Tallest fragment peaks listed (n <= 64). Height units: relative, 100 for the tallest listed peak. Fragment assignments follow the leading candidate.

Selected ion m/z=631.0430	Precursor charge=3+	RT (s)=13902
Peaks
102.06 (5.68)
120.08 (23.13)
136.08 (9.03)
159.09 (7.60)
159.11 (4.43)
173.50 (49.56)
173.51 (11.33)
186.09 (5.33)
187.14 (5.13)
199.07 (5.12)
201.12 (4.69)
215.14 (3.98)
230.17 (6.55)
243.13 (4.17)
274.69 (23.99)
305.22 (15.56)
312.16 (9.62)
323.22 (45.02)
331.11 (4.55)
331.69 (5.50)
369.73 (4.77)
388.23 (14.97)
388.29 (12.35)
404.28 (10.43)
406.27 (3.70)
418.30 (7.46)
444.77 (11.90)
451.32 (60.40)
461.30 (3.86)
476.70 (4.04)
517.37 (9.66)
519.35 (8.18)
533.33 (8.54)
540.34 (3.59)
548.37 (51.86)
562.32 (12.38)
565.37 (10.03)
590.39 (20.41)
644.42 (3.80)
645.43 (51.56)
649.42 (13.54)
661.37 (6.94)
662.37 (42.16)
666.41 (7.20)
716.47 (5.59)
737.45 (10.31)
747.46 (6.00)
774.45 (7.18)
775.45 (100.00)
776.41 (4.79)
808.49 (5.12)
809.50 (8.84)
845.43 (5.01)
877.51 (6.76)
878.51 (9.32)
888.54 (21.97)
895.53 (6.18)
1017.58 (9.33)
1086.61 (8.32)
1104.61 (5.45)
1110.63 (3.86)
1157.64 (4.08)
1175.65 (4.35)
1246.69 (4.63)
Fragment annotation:
m/z 451.32: y1
m/z 548.37: y2
m/z 274.69: y2^2+
m/z 645.43: y3
m/z 323.22: y3^2+
m/z 716.47: y4
m/z 404.28: b1
m/z 533.33: b2
m/z 662.37: b3
m/z 775.45: b4
m/z 888.54: b5
m/z 1017.58: b6
m/z 1104.61: b7
m/z 1175.65: b8
m/z 1246.69: b9
m/z 1086.61: b7-H2O
m/z 1157.64: b8-H2O
m/z 747.46: a4
m/z 215.14: int. EL-CO
m/z 243.13: int. EL
m/z 102.06: immonium E
m/z 305.22: whole tag
Match: [+304.2071]-VEELIESAAPPK[+304.2071] (confidence 99%)
Modified residues: a TMTpro tag on the N-terminus and a TMTpro tag on K12 | Chemical formula: C73[13C]14H145N15[15N]4O26 | Error: +5.9 ppm | Explained intensity: 57% | Backbone bonds with an ion: 11 of 11 | Source protein: Protein ARK2N (Ark2n, Q8BH50) | Taxon: Mus musculus | Neutral mass: 1890.107 Da
Likely interfering peptide: [+304.2071]-TLAFASVDLTNK[+304.2071] [z=3] - b2 519.35, y2 565.37, b3 590.39, y3 666.41, b4 737.45, b5 808.49, b6 895.53

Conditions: Derived from Mus musculus. Digestion: trypsin. Fragmentation was carried out by HCD, with Orbitrap Fusion as the instrument.